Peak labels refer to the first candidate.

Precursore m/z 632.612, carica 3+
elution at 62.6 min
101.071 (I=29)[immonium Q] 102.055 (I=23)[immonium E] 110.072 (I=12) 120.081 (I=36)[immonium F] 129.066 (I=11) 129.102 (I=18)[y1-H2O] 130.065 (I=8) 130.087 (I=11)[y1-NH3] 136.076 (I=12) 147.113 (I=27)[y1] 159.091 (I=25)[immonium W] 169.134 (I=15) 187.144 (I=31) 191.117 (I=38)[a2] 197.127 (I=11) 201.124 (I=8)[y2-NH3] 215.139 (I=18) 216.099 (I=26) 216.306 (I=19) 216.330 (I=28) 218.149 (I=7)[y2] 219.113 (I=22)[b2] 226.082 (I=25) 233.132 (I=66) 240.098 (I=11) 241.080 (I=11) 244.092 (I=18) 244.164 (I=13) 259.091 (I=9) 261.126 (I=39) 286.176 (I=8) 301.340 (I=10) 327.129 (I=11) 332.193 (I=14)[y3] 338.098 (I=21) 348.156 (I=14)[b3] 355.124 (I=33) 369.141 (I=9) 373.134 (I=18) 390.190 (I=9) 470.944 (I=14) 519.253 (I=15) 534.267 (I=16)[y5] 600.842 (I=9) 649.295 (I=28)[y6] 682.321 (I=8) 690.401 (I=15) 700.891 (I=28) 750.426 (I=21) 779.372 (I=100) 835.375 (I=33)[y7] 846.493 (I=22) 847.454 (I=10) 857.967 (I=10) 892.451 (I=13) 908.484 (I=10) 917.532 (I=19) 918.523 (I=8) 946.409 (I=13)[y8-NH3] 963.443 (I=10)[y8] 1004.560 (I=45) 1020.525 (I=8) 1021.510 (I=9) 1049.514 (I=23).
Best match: AFEEEQQAQWDCVNAK
Confidence in the match: almost certain, 99%
Alternative assignments: none
Modifications: none | Elemental formula: C81H118N22O29S | Calculated monoisotopic mass: 1894.8156 Da | Precursor neutral mass: 1894.814 Da | Order not fixed by the main ion series: A1-F2, E4-A8, C12-V13

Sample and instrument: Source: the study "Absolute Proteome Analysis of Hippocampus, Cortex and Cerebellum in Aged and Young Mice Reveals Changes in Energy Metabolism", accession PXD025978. The sample was sourced from Mus musculus. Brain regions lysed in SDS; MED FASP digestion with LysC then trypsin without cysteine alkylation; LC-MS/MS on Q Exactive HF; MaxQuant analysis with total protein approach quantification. Sample details: strain: C57BL/10J; extract: SDS lysate, MED FASP LysC and trypsin digest. The digestion used trypsin. Peptides were fragmented with HCD and the spectra were recorded on Q Exactive HF.